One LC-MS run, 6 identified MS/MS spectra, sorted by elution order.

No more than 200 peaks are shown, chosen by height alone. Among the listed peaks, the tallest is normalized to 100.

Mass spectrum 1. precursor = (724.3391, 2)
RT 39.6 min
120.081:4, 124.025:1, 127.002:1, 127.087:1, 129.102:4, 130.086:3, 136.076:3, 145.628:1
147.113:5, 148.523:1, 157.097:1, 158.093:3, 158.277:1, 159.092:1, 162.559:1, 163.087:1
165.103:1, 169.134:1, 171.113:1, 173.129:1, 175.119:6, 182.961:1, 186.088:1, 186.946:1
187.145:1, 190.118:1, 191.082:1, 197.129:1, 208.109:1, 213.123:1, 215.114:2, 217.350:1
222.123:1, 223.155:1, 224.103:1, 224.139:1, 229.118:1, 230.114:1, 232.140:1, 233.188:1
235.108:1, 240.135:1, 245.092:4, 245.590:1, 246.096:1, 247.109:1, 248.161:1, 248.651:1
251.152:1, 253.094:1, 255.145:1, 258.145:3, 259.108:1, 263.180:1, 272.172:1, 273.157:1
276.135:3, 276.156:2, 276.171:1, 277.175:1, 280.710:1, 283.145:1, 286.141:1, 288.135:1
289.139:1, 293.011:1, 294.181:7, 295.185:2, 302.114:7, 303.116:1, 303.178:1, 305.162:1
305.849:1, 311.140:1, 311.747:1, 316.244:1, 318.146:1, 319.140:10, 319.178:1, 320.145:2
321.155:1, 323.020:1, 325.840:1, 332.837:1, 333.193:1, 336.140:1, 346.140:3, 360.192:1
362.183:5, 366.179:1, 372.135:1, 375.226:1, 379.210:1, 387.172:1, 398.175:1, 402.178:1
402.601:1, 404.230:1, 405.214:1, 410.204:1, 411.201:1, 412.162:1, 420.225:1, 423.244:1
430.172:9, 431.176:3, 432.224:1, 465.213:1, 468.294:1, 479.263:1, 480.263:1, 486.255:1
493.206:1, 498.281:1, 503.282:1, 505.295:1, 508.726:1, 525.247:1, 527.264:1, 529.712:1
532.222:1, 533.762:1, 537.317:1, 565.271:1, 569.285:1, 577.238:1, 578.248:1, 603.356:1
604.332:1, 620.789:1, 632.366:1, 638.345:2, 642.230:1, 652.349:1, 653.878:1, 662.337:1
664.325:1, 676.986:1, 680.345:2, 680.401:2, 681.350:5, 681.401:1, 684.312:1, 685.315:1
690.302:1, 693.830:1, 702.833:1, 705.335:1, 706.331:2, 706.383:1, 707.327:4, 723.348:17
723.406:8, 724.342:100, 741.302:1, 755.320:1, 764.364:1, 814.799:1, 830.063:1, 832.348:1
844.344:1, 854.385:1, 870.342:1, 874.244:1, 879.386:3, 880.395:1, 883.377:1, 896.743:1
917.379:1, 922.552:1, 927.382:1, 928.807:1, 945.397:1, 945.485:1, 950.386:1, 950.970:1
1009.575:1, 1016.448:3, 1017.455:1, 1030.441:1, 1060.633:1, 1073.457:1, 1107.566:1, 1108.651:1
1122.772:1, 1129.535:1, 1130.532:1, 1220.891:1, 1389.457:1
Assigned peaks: y1 +K = 147.113; y2 +E = 276.156; y3 +V = 375.226; y4 +Q = 503.282; y5 +T = 604.332; y6 +C(cam) = 764.364; y7 +D = 879.386; y8 +H = 1016.448; y8++ = 508.726; y9 +L = 1129.535; y9++ = 565.271; b1 +(carb)-F = 191.082; b2 +Q = 319.140; b3 +L = 432.224; b4 +H = 569.285; b5 +D = 684.312; b6 +C(cam) = 844.344; b7 +T = 945.397; b8 +Q = 1073.457; y1-H2O = 129.102; y1-NH3 = 130.086; y2-H2O = 258.145; y4-NH3 = 486.255; y10-NH3++ = 620.789; b2-NH3 = 302.114; b7-H2O = 927.382; b9-NH3++ = 578.248; a1 = 163.087; a3 = 404.230; int(LHD) = 366.179; int(QLH) = 379.210; immonium F = 120.081; b2-NH3 iso1 = 303.116; b2 iso1 = 320.145; y7 iso1 = 880.395; y8 iso1 = 1017.455; y9 iso1 = 1130.532
Top hit: (carb)-FQLHDC(cam)TQVEK
Posterior probability: 0.99

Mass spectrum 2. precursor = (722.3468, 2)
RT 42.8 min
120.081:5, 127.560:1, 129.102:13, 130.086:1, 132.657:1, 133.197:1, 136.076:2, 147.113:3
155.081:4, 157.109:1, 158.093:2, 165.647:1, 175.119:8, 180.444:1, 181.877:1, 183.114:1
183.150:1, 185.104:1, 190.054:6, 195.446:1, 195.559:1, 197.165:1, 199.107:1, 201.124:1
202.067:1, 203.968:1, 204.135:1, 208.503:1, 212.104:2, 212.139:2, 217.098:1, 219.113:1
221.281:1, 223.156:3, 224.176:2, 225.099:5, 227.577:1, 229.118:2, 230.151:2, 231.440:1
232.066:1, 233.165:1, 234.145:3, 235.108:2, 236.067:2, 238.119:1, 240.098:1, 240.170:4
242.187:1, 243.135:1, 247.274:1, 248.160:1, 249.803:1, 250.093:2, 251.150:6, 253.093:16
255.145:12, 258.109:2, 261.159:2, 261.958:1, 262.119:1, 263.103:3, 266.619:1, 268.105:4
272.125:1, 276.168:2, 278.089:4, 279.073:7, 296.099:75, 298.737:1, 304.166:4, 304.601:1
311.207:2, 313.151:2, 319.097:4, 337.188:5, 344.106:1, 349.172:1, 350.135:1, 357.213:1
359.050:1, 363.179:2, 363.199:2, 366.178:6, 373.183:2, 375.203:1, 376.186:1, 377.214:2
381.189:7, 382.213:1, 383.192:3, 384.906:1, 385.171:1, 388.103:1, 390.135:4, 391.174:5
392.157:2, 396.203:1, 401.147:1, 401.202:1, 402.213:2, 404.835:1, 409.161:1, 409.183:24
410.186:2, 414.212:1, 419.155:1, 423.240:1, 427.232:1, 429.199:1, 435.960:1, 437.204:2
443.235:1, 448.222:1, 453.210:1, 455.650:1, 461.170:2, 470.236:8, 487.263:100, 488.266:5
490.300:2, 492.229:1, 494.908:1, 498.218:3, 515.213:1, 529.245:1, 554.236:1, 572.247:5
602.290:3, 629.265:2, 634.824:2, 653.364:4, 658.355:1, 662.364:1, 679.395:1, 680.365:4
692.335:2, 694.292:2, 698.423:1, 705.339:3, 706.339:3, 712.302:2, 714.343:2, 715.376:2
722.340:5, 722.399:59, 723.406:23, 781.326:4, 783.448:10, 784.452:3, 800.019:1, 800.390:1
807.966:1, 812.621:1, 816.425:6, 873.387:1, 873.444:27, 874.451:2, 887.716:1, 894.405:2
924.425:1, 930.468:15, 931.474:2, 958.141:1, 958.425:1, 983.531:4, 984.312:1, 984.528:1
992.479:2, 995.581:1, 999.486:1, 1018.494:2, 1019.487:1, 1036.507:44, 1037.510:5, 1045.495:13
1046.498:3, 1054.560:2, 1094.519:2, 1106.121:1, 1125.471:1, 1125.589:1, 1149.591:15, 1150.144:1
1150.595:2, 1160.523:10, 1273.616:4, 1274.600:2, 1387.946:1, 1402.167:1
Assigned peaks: y1 +R = 175.119; y2 +T = 276.168; y4 +PN = 487.263; y5 +D = 602.290; y6 +L = 715.376; y7 +T = 816.425; y8 +G = 873.444; y9 +Y = 1036.507; y10 +L = 1149.591; y1-H2O = 157.109; y1-NH3 = 158.093; y3-NH3 = 373.183; y4-NH3 = 470.236; y9-H2O = 1018.494; y11-H2O++ = 634.824; int(PNT) = 313.151; int(HLY) = 414.212; immonium Y = 136.076; y4 iso1 = 488.266; y8 iso1 = 874.451; y9 iso1 = 1037.510; y10 iso1 = 1150.595
Top hit: (ac)-DHLYGTLDPNTR
Posterior probability: 0.99

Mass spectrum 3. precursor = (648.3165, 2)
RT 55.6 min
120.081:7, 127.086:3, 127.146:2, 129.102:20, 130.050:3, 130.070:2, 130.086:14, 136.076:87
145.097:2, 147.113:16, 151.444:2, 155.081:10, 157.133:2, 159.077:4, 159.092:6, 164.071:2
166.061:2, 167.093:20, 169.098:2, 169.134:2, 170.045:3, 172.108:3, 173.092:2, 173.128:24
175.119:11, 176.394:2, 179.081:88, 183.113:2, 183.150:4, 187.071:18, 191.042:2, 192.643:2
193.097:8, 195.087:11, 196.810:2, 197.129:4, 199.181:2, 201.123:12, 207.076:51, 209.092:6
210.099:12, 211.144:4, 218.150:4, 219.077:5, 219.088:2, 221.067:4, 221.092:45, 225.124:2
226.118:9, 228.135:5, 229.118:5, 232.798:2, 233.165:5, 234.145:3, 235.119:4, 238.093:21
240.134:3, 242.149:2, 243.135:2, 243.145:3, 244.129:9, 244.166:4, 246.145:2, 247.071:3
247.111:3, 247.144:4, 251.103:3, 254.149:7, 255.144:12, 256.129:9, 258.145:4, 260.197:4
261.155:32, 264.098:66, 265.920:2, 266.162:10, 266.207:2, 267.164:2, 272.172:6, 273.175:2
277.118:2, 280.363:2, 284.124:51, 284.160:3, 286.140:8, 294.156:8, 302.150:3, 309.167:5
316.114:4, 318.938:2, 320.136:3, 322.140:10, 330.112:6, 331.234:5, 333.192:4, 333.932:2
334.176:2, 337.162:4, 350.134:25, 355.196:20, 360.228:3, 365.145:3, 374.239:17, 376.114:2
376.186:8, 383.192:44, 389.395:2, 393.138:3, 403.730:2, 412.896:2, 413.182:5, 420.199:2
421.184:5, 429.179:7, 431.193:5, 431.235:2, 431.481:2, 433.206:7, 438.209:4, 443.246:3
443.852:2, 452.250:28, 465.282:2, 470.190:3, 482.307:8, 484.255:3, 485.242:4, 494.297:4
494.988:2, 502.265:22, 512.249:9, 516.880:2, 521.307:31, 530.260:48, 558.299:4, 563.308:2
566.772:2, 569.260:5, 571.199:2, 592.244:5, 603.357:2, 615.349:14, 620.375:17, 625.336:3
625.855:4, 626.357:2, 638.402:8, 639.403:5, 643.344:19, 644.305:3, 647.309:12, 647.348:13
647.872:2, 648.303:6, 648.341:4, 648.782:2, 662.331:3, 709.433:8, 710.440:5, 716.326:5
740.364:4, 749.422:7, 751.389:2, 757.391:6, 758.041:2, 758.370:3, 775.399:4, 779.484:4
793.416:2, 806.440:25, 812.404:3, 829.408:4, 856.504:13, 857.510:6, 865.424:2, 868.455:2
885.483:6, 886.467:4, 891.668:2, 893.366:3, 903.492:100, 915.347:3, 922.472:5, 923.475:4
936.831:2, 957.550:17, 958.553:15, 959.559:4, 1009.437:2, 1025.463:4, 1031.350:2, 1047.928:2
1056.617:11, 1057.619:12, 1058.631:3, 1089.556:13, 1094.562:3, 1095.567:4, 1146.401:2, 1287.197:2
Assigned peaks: y1 +K = 147.113; y2 +N = 261.155; y3 +I = 374.239; y4 +F = 521.307; y5 +V = 620.375; y6 +E = 749.422; y7 +G = 806.440; y8 +P = 903.492; y8++ = 452.250; y10 +GE = 1089.556; b1 +(carb)-Y = 207.076; b2 +G = 264.098; b3 +E = 393.138; y1-H2O = 129.102; y1-NH3 = 130.086; y2-H2O = 243.145; y2-NH3 = 244.129; y8-H2O = 885.483; y8-NH3 = 886.467; y8-H2O++ = 443.246; a1 = 179.081; a3 = 365.145; int(PG-CO) = 127.086; int(PG) = 155.081; int(GE-CO) = 159.077; int(GE) = 187.071; int(EV-CO) = 201.123; int(IN) = 228.135; int(EV) = 229.118; int(VF) = 247.144; int(GEP) = 284.124; int(GEV) = 286.140; int(VFI) = 360.228; int(EVF) = 376.186; int(PGEV) = 383.192; int(GEVF) = 433.206; int(PGEVF) = 530.260; int(PGEVFI) = 643.344; immonium F = 120.081; immonium Y = 136.076
Top hit: (carb)-YGEPGEVFINK
Posterior probability: 0.99

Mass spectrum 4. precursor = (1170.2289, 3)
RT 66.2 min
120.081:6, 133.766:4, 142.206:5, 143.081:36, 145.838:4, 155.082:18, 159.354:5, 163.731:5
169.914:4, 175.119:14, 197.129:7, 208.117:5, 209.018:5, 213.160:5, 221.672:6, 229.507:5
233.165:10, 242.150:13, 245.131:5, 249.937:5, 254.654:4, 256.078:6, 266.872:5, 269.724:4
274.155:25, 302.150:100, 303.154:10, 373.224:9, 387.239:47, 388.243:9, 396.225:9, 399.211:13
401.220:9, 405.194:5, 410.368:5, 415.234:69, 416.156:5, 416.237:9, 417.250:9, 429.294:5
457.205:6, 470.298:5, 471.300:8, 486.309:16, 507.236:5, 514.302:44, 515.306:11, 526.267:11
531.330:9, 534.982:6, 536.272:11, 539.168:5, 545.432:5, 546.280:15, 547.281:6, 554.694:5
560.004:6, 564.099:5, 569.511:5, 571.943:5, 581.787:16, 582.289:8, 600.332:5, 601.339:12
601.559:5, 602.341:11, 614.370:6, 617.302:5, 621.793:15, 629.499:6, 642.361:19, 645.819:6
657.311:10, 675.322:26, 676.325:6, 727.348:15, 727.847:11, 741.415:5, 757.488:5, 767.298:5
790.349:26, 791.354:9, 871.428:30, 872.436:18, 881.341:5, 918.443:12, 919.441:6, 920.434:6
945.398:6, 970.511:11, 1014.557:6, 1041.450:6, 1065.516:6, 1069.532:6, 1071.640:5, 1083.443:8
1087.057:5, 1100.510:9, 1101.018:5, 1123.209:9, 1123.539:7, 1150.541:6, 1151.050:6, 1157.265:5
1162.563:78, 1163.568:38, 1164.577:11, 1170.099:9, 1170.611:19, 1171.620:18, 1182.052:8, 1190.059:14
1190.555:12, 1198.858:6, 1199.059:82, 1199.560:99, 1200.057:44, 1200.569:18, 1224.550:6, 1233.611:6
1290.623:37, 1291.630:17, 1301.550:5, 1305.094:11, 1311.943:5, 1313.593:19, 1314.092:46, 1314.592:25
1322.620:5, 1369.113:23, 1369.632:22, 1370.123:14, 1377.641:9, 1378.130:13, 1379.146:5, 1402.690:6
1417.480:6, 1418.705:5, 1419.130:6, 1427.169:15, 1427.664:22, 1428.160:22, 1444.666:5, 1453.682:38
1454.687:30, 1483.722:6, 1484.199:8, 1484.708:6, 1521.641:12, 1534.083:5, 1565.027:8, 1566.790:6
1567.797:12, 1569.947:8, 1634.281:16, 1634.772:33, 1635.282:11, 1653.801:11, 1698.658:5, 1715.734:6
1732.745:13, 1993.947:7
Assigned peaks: y1 +R = 175.119; y3 +HS = 399.211; y4 +F = 546.280; y5 +E = 675.322; y6 +D = 790.349; y7 +K = 918.443; y8 +F = 1065.516; y9 +P = 1162.563; y9++ = 581.787; y10 +A = 1233.611; y10++ = 617.302; y11 +G = 1290.623; y11++ = 645.819; y12 +Y = 1453.682; y12++ = 727.348; y13 +I = 1566.790; y14 +S = 1653.801; y16++ +GE = 920.434; y22++ = 1150.541; y23++ +P = 1199.059; y26++ +GGD = 1313.593; y27++ +Q = 1377.641; y28++ +V = 1427.169; y29++ +I = 1483.722; y32++ +PGF = 1634.281; b1 +(carb)-V = 143.081; b2 +V = 242.150; b4 +PG = 396.225; y5-H2O = 657.311; y23-H2O++ = 1190.059; y26-NH3++ = 1305.094; y27-NH3++ = 1369.113; int(PG) = 155.082; int(VP) = 197.129; int(IV) = 213.160; int(PF) = 245.131; int(PGF) = 302.150; int(PFK) = 373.224; int(VPGF) = 401.220; int(PGFI) = 415.234; int(GFIV) = 417.250; int(PGFIV) = 514.302; int(PGFIVQ) = 642.361; immonium F = 120.081; int(PGF) iso1 = 303.154; int(PGFI) iso1 = 416.237; int(PGFIV) iso1 = 515.306; y4 iso1 = 547.281; y9++ iso1 = 582.289; y5 iso1 = 676.325; y12++ iso1 = 727.847; y6 iso1 = 791.354; y7 iso1 = 919.441; y22++ iso1 = 1151.050; y9 iso1 = 1163.568; y9 iso2 = 1164.577; y23-H2O++ iso1 = 1190.555; y23++ iso1 = 1199.560; y23++ iso2 = 1200.057; y23++ iso3 = 1200.569; y11 iso1 = 1291.630; y26++ iso1 = 1314.092; y26++ iso2 = 1314.592; y28++ iso1 = 1427.664; y28++ iso2 = 1428.160; y12 iso1 = 1454.687; y32++ iso1 = 1634.772; y32++ iso2 = 1635.282
Top hit: (carb)-VVPGFIVQGGDPTGTGSGGESIYGAPFKDEFHSR
Posterior probability: 0.99

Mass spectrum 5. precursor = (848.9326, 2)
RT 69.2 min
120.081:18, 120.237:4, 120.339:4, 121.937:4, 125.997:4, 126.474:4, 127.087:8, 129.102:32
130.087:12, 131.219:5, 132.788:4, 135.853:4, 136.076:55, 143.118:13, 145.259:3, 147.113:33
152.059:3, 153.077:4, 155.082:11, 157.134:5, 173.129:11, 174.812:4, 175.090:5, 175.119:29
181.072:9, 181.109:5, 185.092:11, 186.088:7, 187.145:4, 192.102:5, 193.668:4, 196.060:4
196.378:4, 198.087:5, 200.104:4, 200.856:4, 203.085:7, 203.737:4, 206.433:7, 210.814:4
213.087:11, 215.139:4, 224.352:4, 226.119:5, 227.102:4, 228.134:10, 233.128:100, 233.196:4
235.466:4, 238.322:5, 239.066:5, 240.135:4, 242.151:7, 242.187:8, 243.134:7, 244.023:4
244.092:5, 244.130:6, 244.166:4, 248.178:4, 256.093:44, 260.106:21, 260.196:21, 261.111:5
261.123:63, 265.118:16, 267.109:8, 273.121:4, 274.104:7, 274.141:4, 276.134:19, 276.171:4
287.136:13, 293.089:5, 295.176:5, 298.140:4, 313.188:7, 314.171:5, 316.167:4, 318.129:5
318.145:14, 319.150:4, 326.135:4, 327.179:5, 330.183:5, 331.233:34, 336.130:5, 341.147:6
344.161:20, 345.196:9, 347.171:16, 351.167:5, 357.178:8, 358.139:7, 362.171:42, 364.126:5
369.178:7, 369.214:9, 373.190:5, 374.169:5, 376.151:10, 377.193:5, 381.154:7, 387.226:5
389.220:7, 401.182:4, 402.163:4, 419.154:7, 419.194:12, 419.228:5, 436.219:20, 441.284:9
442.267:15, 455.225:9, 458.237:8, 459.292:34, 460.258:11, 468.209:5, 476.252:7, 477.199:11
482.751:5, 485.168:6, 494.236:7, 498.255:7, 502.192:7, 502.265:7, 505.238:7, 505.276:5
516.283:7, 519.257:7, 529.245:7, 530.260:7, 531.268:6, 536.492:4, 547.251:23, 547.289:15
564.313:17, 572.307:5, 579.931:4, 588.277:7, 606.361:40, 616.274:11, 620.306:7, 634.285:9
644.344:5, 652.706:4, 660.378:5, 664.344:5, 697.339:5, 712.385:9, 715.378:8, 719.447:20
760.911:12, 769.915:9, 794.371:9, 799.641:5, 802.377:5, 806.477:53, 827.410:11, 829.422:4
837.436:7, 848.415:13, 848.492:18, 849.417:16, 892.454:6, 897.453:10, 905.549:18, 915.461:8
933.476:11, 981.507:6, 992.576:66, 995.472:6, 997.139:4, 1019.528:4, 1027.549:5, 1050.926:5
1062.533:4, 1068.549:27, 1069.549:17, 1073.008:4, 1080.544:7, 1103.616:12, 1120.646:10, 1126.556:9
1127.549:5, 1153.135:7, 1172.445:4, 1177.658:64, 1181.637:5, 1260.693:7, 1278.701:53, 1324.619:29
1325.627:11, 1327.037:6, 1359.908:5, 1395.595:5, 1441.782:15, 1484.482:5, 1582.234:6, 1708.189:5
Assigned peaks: y1 +K = 147.113; y2 +L = 260.196; y3 +A = 331.233; y4 +Q = 459.292; y5 +F = 606.361; y6 +L = 719.447; y7 +S = 806.477; y8 +V = 905.549; y9 +S = 992.576; y10 +Q = 1120.646; y11 +G = 1177.658; y12 +T = 1278.701; y13 +Y = 1441.782; y14++ +P = 769.915; b2 +(carb)-DP = 256.093; b3 +Y = 419.154; y1-H2O = 129.102; y1-NH3 = 130.087; y2-H2O = 242.187; y4-H2O = 441.284; y4-NH3 = 442.267; y10-NH3 = 1103.616; y12-H2O = 1260.693; y13-H2O++ = 712.385; y14-H2O++ = 760.911; b4-H2O = 502.192; int(GQ) = 186.088; int(QA) = 200.104; int(PY-CO) = 233.128; int(PY) = 261.123; int(YT) = 265.118; int(GQS) = 273.121; int(SVS) = 274.141; int(FQ) = 276.134; int(TGQ) = 287.136; int(QAL) = 313.188; int(PYT-H2O) = 344.161; int(FQA) = 347.171; int(PYT) = 362.171; int(TGQS) = 374.169; int(SVSL) = 387.226; int(LFQ) = 389.220; int(PYTG) = 419.194; int(LFQA) = 460.258; int(SLFQ) = 476.252; int(PYTGQ) = 547.251; int(PYTGQS) = 634.285; immonium F = 120.081; immonium Y = 136.076
Top hit: (carb)-DPYTGQSVSLFQALK
Posterior probability: 0.99

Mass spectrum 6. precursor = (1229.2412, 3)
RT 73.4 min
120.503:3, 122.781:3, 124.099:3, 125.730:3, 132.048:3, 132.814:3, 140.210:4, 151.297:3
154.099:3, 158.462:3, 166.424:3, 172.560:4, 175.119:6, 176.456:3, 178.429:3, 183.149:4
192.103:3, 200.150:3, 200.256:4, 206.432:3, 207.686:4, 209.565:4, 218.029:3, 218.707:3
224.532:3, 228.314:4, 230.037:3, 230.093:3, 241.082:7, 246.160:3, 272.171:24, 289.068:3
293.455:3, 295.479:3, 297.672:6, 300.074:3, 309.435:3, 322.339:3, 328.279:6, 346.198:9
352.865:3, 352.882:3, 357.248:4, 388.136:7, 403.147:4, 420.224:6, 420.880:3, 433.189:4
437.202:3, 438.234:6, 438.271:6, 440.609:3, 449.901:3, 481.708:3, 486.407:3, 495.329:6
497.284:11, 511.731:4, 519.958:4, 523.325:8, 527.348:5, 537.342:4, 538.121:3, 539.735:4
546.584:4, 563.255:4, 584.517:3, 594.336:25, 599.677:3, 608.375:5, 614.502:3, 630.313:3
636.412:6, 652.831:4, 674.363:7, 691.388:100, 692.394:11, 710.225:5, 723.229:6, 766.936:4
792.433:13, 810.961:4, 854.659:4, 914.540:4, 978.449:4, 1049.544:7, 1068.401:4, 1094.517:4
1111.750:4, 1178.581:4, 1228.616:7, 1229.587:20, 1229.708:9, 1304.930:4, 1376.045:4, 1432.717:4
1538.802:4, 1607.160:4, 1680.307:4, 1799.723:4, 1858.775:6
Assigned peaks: y1 +R = 175.119; y2 +P = 272.171; y4 +PQ = 497.284; y5 +P = 594.336; y5++ = 297.672; y6 +P = 691.388; y6++ = 346.198; y7 +T = 792.433; y9 +EQ = 1049.544; y10 +E = 1178.581; b5 = 523.325; b6 +I = 636.412; y3-NH3++ = 192.103; y6-NH3 = 674.363; a5 = 495.329; int(EEE) = 388.136; int(PPPQ) = 420.224; int(NPLI) = 438.271; y6 iso1 = 692.394
Top hit: VVNPLIGLLGEYGGDSDYEEEEEEEQTPPPQPR
Posterior probability: 0.90

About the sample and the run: Source organism: Homo sapiens. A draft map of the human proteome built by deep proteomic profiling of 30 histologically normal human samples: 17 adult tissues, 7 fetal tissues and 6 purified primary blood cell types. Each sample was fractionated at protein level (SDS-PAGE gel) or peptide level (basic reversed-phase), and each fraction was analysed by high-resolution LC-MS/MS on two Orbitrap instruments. Experimental condition: clinical group: histologically normal; time: adult; material: CD4+ T cells; extract: basic reversed-phase peptide fractionation; method: basic reversed-phase fractionation, LTQ Orbitrap Elite; fraction: 16. The protease used was trypsin. Fragmented using HCD.